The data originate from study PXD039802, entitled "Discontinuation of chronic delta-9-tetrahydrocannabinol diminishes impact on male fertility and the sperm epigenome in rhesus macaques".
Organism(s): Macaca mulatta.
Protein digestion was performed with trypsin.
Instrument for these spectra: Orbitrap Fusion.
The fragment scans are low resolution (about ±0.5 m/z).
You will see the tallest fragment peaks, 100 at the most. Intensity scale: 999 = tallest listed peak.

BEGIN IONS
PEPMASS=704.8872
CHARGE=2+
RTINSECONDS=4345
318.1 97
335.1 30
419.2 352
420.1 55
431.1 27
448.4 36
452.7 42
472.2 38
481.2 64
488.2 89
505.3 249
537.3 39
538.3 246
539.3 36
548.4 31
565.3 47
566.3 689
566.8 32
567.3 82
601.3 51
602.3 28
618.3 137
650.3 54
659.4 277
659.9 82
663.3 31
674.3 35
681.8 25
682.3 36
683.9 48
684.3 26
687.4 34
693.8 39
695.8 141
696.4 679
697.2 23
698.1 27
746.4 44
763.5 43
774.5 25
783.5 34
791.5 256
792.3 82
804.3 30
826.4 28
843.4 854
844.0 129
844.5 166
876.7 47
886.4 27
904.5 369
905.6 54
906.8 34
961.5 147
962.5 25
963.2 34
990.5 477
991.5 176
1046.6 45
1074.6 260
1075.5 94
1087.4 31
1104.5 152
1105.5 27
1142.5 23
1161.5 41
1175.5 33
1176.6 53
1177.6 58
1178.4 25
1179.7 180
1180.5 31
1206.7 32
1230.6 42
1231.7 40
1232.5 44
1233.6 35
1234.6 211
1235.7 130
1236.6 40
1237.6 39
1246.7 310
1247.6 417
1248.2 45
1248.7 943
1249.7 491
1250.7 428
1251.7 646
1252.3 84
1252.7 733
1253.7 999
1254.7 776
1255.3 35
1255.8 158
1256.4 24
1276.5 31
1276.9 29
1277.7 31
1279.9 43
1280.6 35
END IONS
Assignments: {"y2 +C(cam)R": 335.1, "y4 +GL": 505.3, "y5 +L": 618.3, "y6 +Q": 746.4, "y7 +P": 843.4, "y8 +F": 990.5, "b1 +(tmtpro)-N": 419.2, "b2 +F": 566.3, "b3 +P": 663.3, "b4 +Q": 791.5, "b5 +L": 904.5, "b6 +G": 961.5, "b7 +L": 1074.6, "b8 +C(cam)": 1234.6, "y2-NH3": 318.1, "y4-NH3": 488.2, "y5-NH3": 601.3, "y7-NH3": 826.4, "b4-NH3": 774.5, "b5-H2O": 886.4, "a2": 538.3, "a7": 1046.6, "p-H2O++": 695.8, "b1 iso1": 420.1, "b4 iso1": 792.3, "b5 iso1": 905.6, "b6 iso1": 962.5, "y8 iso1": 991.5, "b7 iso1": 1075.5, "b8 iso1": 1235.7}
Sequence: (tmtpro)-NFPQLGLC(cam)R [secure, 99%]
Modified residues: a TMTpro tag on the N-terminus and carbamidomethylation on C8 | Chemical formula: C56[13C]7H102N16[15N]2O16S | Calculated mass: 1407.7617 Da | Intensity explained: 36% | Bond coverage: 8 of 8 | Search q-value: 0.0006 | Source protein: WAP four-disulfide core domain protein 2 (WFDC2, F7HII1) | Protein positions: 85-93 | Species: Macaca mulatta | Precursor neutral mass: 1407.760 Da